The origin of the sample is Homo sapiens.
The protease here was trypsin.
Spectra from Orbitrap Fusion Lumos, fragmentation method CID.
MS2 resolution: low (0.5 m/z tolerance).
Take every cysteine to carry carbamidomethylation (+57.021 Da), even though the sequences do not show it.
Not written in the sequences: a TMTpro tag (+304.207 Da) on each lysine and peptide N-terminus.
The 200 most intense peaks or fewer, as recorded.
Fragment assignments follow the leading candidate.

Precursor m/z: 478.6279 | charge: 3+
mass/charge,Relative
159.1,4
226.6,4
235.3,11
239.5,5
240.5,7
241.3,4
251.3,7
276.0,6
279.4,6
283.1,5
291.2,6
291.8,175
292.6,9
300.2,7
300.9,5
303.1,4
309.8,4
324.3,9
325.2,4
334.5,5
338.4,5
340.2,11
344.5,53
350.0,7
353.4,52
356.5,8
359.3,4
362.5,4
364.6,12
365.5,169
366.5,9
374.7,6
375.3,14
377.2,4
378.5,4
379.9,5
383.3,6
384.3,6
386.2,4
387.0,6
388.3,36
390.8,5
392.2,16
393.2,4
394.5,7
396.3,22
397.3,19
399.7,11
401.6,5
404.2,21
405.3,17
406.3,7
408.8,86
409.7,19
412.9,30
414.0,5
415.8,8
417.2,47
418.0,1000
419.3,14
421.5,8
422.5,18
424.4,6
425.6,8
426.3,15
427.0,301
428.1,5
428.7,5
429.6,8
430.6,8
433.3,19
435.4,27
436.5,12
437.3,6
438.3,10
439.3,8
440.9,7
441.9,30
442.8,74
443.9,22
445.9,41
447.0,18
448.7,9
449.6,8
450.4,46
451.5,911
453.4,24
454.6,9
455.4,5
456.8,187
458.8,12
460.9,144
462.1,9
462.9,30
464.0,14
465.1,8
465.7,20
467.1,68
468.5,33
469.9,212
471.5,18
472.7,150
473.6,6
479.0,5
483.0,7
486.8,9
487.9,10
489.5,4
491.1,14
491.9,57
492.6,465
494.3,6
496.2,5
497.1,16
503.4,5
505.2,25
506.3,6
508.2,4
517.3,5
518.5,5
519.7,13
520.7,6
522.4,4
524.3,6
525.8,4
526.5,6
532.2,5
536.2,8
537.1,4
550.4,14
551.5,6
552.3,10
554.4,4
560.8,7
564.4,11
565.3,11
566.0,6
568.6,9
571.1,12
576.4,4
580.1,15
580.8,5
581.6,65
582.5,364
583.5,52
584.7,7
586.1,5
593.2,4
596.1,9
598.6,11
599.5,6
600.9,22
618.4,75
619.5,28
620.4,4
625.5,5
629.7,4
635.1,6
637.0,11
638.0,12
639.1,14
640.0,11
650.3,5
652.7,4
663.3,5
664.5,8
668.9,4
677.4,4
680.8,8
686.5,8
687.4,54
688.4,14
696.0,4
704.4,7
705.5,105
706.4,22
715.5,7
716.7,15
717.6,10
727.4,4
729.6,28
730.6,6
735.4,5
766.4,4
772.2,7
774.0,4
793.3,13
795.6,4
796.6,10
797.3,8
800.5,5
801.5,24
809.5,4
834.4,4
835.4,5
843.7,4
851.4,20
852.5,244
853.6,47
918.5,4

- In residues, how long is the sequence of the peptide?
  The peptide has 7 residues.

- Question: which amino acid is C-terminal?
  Lysine [K].

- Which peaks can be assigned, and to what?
  y1 451.5
y2 582.5
y2++ 291.8
y3 729.6
y3++ 365.5
y4++ 408.8
b1 404.2
b2 505.2
b3 618.4
b4 705.5
b4++ 353.4
b5 852.5
b5++ 427.0
b6++ 492.6
b5-H2O++ 418.0
precursor-H2O+++ 472.7
b2 13C 506.3
y2 13C 583.5
b3 13C 619.5
b4 13C 706.4
y3 13C 730.6
b5 13C 853.6

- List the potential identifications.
  VTISFMK [very strong]

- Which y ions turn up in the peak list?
  y1, y2, y3 and y4.